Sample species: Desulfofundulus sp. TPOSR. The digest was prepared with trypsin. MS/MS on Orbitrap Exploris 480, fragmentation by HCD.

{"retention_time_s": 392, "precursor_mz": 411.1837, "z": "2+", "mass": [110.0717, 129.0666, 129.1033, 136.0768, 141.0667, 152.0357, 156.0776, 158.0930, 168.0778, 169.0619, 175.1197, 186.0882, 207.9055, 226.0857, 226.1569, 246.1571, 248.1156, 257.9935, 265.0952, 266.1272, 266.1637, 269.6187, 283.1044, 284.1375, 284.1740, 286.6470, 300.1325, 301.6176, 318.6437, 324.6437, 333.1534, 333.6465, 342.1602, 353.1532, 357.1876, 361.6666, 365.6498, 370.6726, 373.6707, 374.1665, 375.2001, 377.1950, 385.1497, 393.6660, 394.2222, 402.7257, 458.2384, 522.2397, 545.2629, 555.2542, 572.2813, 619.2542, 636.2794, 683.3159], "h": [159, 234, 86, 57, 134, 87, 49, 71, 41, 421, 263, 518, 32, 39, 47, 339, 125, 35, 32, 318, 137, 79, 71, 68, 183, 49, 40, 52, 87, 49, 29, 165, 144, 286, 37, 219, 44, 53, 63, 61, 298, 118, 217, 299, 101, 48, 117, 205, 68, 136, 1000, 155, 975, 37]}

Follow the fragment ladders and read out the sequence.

The precursor's neutral mass is 820.353 Da, given m/z 411.1837 and charge 2+.

y ions in order from the C-terminus, measured from water plus a proton (19.018):
y1 175.1197: +156.1019 = R
y2 246.1571: +71.0374 = A
y3 375.2001: +129.0430 = E
y4 522.2397: +147.0396 = M(+15.99)
y5 636.2794: +114.0397 = N
Beyond the last y ion, up to the whole peptide (MH+): 185.08 = a gap (could be A + N, or G + Q, in either order)

The b ladder begins at 1.007 (a proton) and is read from the N-terminus:
b2 186.0882: +185.0809 = a gap (could be A + N, or G + Q, in either order)
b3 300.1325: +114.0443 = N

Reading, N- to C-terminus: [gap 185.0809]NM[+15.9949]EAR (unresolved stretches are given as masses).

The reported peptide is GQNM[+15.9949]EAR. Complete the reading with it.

Gap 185.0809 -> GQ (185.080)
The whole peptide comes to 820.350 Da, against 820.353 measured.

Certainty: confident
What each peak is: {"y1+": 175.1197, "y2+": 246.1571, "y3+": 375.2001, "y4+": 522.2397, "y5+": 636.2794, "y5++": 318.6437, "b2+": 186.0882, "b3+": 300.1325, "y3-H2O+": 357.1876, "y4-CH4SO+": 458.2384, "y5-CH4SO+": 572.2813, "y5-NH3+": 619.2542, "y6-H2O++": 373.6707, "b2-H2O+": 168.0778, "b2-NH3+": 169.0619, "b3-NH3+": 283.1044, "a2+": 158.0930}